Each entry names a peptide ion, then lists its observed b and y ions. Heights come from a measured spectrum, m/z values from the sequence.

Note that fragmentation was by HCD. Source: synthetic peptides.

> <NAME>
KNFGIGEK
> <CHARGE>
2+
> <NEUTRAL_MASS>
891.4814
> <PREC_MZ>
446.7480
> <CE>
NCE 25
147.113 | 24.00 (y_1)
243.145 | 5.00 (b_2)
276.155 | 3.00 (y_2)
333.177 | 18.01 (y_3)
390.214 | 5.00 (b_3)
446.261 | 28.00 (y_4)
503.282 | 18.01 (y_5)
560.319 | 7.00 (b_5)
617.341 | 4.00 (b_6)
650.351 | 48.00 (y_6)
746.383 | 17.00 (b_7)
764.394 | 100.00 (y_7)

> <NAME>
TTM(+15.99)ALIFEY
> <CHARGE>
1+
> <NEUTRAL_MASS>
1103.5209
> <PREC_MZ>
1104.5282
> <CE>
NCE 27
350.138 | 15.00 (b_3)
421.175 | 71.00 (b_4)
458.192 | 6.00 (y_3)
534.259 | 100.00 (b_5)
647.343 | 38.99 (b_6)
794.412 | 13.00 (b_7)
923.454 | 11.00 (b_8)

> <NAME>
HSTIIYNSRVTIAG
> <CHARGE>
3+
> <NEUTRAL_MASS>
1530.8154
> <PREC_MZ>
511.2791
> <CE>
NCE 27
147.076 | 40.99 (y_2)
225.098 | 14.00 (b_2)
260.160 | 3.00 (y_3)
276.661 | 2.00 (b_5++)
326.146 | 2.00 (b_3)
439.230 | 15.00 (b_4)
536.780 | 6.00 (b_9++)
552.314 | 20.00 (b_5)
586.315 | 13.00 (b_10++)
636.838 | 100.00 (b_11++)
693.380 | 73.00 (b_12++)
703.410 | 6.00 (y_7)
728.899 | 11.00 (b_13++)
817.453 | 9.00 (y_8)
980.516 | 3.00 (y_9)

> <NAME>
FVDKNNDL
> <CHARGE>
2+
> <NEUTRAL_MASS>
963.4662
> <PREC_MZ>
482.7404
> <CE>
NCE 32
132.102 | 18.01 (y_1)
247.144 | 23.00 (b_2)
362.171 | 7.00 (b_3)
417.193 | 4.00 (b_7++)
475.215 | 8.00 (y_4)
603.310 | 14.00 (y_5)
604.309 | 8.00 (b_5)
718.337 | 100.00 (y_6)
817.405 | 26.00 (y_7)
833.379 | 16.00 (b_7)

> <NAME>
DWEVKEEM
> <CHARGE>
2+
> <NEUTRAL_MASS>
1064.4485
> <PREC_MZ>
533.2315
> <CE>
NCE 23
150.058 | 23.00 (y_1)
279.101 | 2.00 (y_2)
302.114 | 74.02 (b_2)
408.144 | 2.00 (y_3)
431.156 | 26.00 (b_3)
458.706 | 6.00 (b_7++)
475.718 | 7.00 (y_7++)
530.225 | 7.00 (b_4)
536.238 | 23.00 (y_4)
635.307 | 45.00 (y_5)
764.349 | 100.00 (y_6)
787.362 | 5.00 (b_6)
916.405 | 20.00 (b_7)

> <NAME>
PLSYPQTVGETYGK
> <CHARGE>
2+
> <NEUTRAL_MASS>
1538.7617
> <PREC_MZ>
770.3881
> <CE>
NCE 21
211.144 | 25.00 (b_2)
298.176 | 12.50 (b_3)
461.239 | 37.50 (b_4)
654.309 | 12.50 (y_6)
1079.537 | 100.00 (y_10)
1329.632 | 37.50 (y_12)

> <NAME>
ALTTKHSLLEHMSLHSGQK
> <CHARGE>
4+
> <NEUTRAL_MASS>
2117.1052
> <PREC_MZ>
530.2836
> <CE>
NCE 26
147.113 | 11.00 (y_1)
185.128 | 16.00 (b_2)
286.176 | 1.00 (b_3)
332.193 | 1.00 (y_3)
370.208 | 4.00 (b_7++)
378.704 | 1.00 (y_7++)
411.231 | 2.00 (b_11+++)
419.225 | 6.00 (y_4)
444.224 | 4.00 (y_8++)
489.586 | 4.00 (y_13+++)
535.272 | 7.00 (y_14+++)
556.284 | 5.00 (y_5)
577.275 | 6.00 (y_10++)
577.970 | 4.00 (y_15+++)
611.653 | 8.00 (y_16+++)
633.817 | 10.00 (y_11++)
645.335 | 100.00 (y_17+++)
683.030 | 12.00 (y_18+++)
690.359 | 11.00 (y_12++)
725.380 | 4.00 (b_13++)
733.875 | 7.00 (y_13++)
756.400 | 9.00 (y_7)
802.404 | 9.00 (y_14++)
866.452 | 2.00 (y_15++)
887.440 | 5.00 (y_8)

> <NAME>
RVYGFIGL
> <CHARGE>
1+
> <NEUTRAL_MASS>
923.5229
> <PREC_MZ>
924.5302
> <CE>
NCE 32
256.177 | 100.00 (b_2)
302.207 | 45.46 (y_3)
419.240 | 59.08 (b_3)
476.262 | 45.46 (b_4)
623.330 | 81.84 (b_5)
736.414 | 86.38 (b_6)

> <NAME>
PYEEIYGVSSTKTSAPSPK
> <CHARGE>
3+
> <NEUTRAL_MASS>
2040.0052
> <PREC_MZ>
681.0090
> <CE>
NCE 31
147.113 | 6.00 (y_1)
244.166 | 62.99 (y_2)
261.123 | 64.01 (b_2)
331.198 | 6.00 (y_3)
390.166 | 40.99 (b_3)
408.235 | 6.00 (y_8++)
428.250 | 31.01 (y_4)
458.759 | 4.00 (y_9++)
499.287 | 12.00 (y_5)
502.275 | 6.00 (y_10++)
519.209 | 43.99 (b_4)
545.791 | 23.00 (y_11++)
586.320 | 20.00 (y_6)
595.325 | 9.00 (y_12++)
623.836 | 37.01 (y_13++)
632.293 | 28.00 (b_5)
687.367 | 48.00 (y_7)
705.367 | 87.99 (y_14++)
761.909 | 39.99 (y_15++)
795.356 | 7.00 (b_6)
815.462 | 18.01 (y_8)
826.430 | 37.99 (y_16++)
852.377 | 16.00 (b_7)
890.952 | 100.00 (y_17++)
899.431 | 2.00 (b_17++)
916.510 | 17.00 (y_9)
951.446 | 8.00 (b_8)
972.483 | 62.01 (y_18++)
1003.542 | 24.00 (y_10)
1090.574 | 58.98 (y_11)
1189.642 | 8.00 (y_12)
1246.664 | 37.99 (y_13)
1409.727 | 22.00 (y_14)
1522.811 | 3.00 (y_15)

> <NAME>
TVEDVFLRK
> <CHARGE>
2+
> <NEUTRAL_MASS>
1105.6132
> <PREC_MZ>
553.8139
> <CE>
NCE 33
147.113 | 2.00 (y_1)
201.123 | 37.99 (b_2)
303.214 | 4.00 (y_2)
330.166 | 3.00 (b_3)
331.721 | 3.00 (y_5++)
389.235 | 2.00 (y_6++)
416.298 | 7.00 (y_3)
445.193 | 6.00 (b_4)
453.756 | 12.00 (y_7++)
503.290 | 8.00 (y_8++)
563.366 | 25.00 (y_4)
662.435 | 28.00 (y_5)
777.462 | 32.01 (y_6)
906.504 | 100.00 (y_7)
960.515 | 1.00 (b_8)
1005.573 | 3.00 (y_8)

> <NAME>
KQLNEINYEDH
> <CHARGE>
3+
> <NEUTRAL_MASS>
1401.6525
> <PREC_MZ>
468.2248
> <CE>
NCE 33
156.077 | 100.00 (y_1)
242.648 | 1.00 (b_4++)
257.161 | 7.00 (b_2)
271.104 | 58.98 (y_2)
282.108 | 3.00 (y_4++)
307.169 | 3.00 (b_5++)
370.245 | 12.00 (b_3)
400.146 | 24.00 (y_3)
484.288 | 11.00 (b_4)
517.215 | 1.00 (y_8++)
563.210 | 23.00 (y_4)
613.330 | 56.98 (b_5)
677.253 | 33.01 (y_5)
726.414 | 3.00 (b_6)
790.337 | 2.00 (y_6)
840.457 | 1.00 (b_7)

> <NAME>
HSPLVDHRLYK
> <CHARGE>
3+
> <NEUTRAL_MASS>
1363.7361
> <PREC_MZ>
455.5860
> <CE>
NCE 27
147.113 | 8.00 (y_1)
225.098 | 39.99 (b_2)
310.176 | 4.00 (y_2)
358.714 | 100.00 (y_5++)
416.227 | 3.00 (y_6++)
423.260 | 2.00 (y_3)
435.235 | 11.00 (b_4)
465.761 | 4.00 (y_7++)
471.749 | 2.00 (b_8++)
522.303 | 3.00 (y_8++)
528.291 | 4.00 (b_9++)
534.303 | 2.00 (b_5)
570.830 | 47.00 (y_9++)
579.361 | 4.00 (y_4)
609.823 | 12.00 (b_10++)
614.346 | 28.00 (y_10++)
649.330 | 18.99 (b_6)
716.420 | 9.00 (y_5)
831.447 | 9.00 (y_6)
930.516 | 5.00 (y_7)
1043.600 | 1.00 (y_8)

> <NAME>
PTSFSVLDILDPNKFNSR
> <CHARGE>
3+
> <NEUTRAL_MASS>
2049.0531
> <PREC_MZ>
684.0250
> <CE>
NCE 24
199.108 | 28.56 (b_2)
431.730 | 28.56 (y_7++)
716.383 | 14.28 (y_12++)
809.433 | 28.56 (y_14++)
882.968 | 28.56 (y_15++)
926.484 | 100.00 (y_16++)
977.007 | 42.85 (y_17++)

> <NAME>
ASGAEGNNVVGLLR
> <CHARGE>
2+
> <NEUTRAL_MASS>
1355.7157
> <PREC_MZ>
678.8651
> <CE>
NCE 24
159.076 | 6.00 (b_2)
175.119 | 20.00 (y_1)
216.098 | 21.00 (b_3)
287.135 | 32.01 (b_4)
288.203 | 35.01 (y_2)
401.287 | 9.00 (y_3)
416.178 | 30.00 (b_5)
458.309 | 87.01 (y_4)
473.199 | 5.00 (b_6)
535.801 | 10.00 (y_10++)
557.377 | 71.00 (y_5)
571.320 | 10.00 (y_11++)
587.242 | 4.00 (b_7)
599.831 | 28.00 (y_12++)
643.347 | 17.00 (y_13++)
656.445 | 22.00 (y_6)
701.285 | 5.00 (b_8)
770.488 | 27.00 (y_7)
800.353 | 16.00 (b_9)
884.531 | 24.00 (y_8)
899.422 | 14.00 (b_10)
941.553 | 100.00 (y_9)
956.443 | 2.00 (b_11)
1069.527 | 7.00 (b_12)
1070.595 | 56.01 (y_10)
1141.632 | 4.00 (y_11)
1182.611 | 4.00 (b_13)
1198.654 | 8.00 (y_12)